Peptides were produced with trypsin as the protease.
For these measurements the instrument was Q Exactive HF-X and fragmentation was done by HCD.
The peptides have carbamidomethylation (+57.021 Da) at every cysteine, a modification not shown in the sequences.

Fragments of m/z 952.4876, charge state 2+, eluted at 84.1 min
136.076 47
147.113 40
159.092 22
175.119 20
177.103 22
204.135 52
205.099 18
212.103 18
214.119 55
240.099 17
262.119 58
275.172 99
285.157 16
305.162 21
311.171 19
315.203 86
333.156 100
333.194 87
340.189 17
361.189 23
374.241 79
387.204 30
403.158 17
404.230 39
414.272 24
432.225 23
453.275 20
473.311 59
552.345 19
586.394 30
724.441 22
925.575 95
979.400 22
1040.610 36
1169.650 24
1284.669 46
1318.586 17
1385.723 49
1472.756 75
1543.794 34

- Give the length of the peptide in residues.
  19 residues in total.

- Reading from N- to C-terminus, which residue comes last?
  Lysine, written K.

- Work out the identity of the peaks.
  147.11  y1
204.14  y2
275.17  y3
374.24  y4
473.31  y5
586.39  y6
925.58  y9
1040.61  y10
1169.65  y11
1284.67  y12
1385.72  y13
1472.76  y14
1543.79  y15
214.12  b3
361.19  b4
432.23  b5
979.40  b10
1318.59  b13
333.19  a4
404.23  a5
177.10  int GF-CO
205.10  int GF
262.12  int GGF
333.16  int GGFA
340.19  int PLE
453.28  int PLEI
552.35  int PLEIV

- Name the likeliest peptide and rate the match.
    VGGFASTN[Deamidated]EDPLEIVVAGK	99%

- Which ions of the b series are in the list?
  b3, b4, b5, b10 and b13.

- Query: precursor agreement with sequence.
  m/z (calc) = 952.4860; error = +1.7 ppm.

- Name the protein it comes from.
  Uncharacterized protein (Esi_0016_0047, D7FLI3), residues 28 to 46.

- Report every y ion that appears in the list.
  y1, y2, y3, y4, y5, y6, y9, y10, y11, y12, y13, y14 and y15.